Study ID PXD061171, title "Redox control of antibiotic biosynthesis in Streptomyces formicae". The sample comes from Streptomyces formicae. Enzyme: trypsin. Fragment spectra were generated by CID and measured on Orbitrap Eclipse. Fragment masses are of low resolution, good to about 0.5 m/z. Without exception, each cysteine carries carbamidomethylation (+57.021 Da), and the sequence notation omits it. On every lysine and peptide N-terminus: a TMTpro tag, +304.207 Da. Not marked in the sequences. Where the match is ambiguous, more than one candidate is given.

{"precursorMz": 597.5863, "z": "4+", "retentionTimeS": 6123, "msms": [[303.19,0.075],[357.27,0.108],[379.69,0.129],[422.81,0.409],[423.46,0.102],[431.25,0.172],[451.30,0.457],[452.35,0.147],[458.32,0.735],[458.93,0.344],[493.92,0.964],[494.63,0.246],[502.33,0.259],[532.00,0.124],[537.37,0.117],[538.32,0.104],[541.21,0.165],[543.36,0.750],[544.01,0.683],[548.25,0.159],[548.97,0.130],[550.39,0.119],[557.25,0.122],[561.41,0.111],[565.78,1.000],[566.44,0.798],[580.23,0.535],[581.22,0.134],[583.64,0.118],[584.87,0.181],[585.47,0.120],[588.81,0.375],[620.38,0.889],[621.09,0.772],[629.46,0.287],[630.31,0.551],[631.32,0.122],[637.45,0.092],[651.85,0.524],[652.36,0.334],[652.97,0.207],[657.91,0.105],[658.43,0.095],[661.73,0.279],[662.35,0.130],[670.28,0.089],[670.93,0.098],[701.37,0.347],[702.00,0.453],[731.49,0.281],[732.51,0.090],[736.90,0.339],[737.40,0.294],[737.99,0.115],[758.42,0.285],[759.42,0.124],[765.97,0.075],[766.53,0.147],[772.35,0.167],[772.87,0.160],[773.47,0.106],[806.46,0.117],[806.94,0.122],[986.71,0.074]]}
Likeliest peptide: LLAELAAVTAGESVQGAAQQR (99%)
Modifications: only the fixed ones | Precursor error: +0.8 ppm | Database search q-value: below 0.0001 | Protein match: Forsythia cell detaching factor protein (KY5_6874c, A0A291QJY9) | Location: 472-492 | Species: Streptomyces formicae | Precursor neutral mass: 2386.316 Da
Fragment ions: 303.19: y2, 431.25: y3, 502.33: y4, 630.31: y6, 758.42: y7, 537.37: y10 2+, 565.78: y11 2+, 651.85: y13 2+, 701.37: y14 2+, 736.90: y15 2+, 772.35: y16 2+, 731.49: b4, 986.71: b7, 629.46: b10 2+, 657.91: b11 2+, 765.97: b13 2+, 620.38: b10-H2O 2+, 631.32: y6 isotope, 732.51: b4 isotope, 759.42: y7 isotope